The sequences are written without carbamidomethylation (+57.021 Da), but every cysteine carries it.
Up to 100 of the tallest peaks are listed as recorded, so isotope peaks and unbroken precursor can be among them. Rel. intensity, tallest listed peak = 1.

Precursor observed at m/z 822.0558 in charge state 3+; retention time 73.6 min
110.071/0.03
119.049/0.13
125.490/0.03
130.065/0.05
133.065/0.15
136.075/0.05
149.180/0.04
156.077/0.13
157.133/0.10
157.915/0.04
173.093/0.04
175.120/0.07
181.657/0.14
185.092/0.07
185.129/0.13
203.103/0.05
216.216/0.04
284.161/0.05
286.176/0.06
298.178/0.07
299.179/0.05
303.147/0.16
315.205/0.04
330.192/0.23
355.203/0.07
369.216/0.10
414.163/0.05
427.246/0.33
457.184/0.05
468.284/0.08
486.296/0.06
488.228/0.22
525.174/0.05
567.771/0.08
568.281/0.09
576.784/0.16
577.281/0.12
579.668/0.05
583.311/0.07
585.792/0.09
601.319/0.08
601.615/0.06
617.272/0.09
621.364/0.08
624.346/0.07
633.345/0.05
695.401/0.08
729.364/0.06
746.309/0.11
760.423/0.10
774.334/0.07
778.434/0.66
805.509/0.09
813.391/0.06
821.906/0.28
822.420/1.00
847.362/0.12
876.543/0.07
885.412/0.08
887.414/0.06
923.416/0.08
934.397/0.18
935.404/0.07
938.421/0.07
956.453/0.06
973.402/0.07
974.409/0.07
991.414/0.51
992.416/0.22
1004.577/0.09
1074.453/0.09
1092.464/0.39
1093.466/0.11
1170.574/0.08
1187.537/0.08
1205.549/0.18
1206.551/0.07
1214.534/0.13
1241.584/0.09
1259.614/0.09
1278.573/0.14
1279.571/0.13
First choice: IATTVDPNSSTTALTGSTEEGQFH, probability 99%
Molecular formula: C103H162N28O42
Backbone bonds with an ion: 14 of 23
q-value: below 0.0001
Species: Mycobacterium tuberculosis
Explained peaks:
156.08	y1 +H
303.15	y2 +F
488.23	y4 +GQ
617.27	y5 +E
746.31	y6 +E
847.36	y7 +T
934.40	y8 +S
991.41	y9 +G
1092.46	y10 +T
1205.55	y11 +L
185.13	b2 +IA
286.18	b3 +T
486.30	b5 +TV
601.32	b6 +D
1259.61	b13
973.40	y9-H2O
974.41	y9-NH3
1074.45	y10-H2O
1187.54	y11-H2O
923.42	y18-H2O(2+)
369.22	b4-H2O
468.28	b5-H2O
583.31	b6-H2O
1170.57	b12-H2O
1241.58	b13-H2O
157.13	a2
173.09	int(AT)
185.09	int(TT-H2O)
203.10	int(TT)
414.16	int(DPNS)
110.07	immonium H
935.40	y8 M+1
992.42	y9 M+1
1093.47	y10 M+1
1206.55	y11 M+1

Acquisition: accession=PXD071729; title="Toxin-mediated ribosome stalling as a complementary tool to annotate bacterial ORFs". The analysed material came from Mycobacterium tuberculosis H37Rv. The peptides result from digestion with trypsin. MS used: Orbitrap Eclipse.